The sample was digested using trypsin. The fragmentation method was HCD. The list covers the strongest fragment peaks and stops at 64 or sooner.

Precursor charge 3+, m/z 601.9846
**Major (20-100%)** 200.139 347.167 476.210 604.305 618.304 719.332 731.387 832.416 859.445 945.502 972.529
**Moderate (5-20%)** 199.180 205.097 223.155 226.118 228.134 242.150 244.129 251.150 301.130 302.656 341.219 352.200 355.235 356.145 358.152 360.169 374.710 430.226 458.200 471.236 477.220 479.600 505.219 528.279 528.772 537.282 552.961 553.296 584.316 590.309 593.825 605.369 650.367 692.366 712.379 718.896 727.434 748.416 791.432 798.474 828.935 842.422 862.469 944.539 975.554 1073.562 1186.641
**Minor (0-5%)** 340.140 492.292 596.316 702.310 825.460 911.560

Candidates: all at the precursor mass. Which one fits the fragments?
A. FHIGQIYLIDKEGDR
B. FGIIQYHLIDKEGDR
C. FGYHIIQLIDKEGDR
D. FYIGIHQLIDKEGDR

C, which is FGYHIIQLIDKEGDR. For the b and y ions, the match counts are 12 for A, 13 for B, 22 for C and 15 for D.

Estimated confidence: 0.99
Ions assigned:
- 205.097: b2
- 223.155: int. HI-CO
- 242.150: int. IQ
- 244.129: int. DK
- 251.150: int. HI
- 301.130: int. YH
- 302.656: y5²⁺
- 347.167: y3
- 355.235: int. IIQ
- 358.152: int. GYH
- 360.169: y6²⁺
- 430.226: b7²⁺
- 458.200: y4-H2O
- 471.236: int. GYHI
- 476.210: y4
- 477.220: a4
- 479.600: y12³⁺
- 492.292: int. HIIQ
- 505.219: b4
- 528.279: y9-H2O²⁺
- 528.772: y9-NH3²⁺
- 537.282: y9²⁺
- 552.961: y14³⁺
- 553.296: y14³⁺ 13C
- 590.309: a5
- 593.825: y10²⁺
- 604.305: y5
- 618.304: b5
- 650.367: y11²⁺
- 702.310: y6-NH3
- 718.896: y12²⁺
- 719.332: y6
- 731.387: b6
- 828.935: y14²⁺
- 832.416: y7
- 842.422: b7-NH3
- 859.445: b7
- 944.539: a8
- 945.502: y8
- 972.529: b8
- 1073.562: y9
- 1186.641: y10
Probably co-isolated: NLLAVADM(+15.99)LVK [z=2] - b2 228.134, b3 341.219, y6 692.366, y7 791.432, y8 862.469, y9 975.554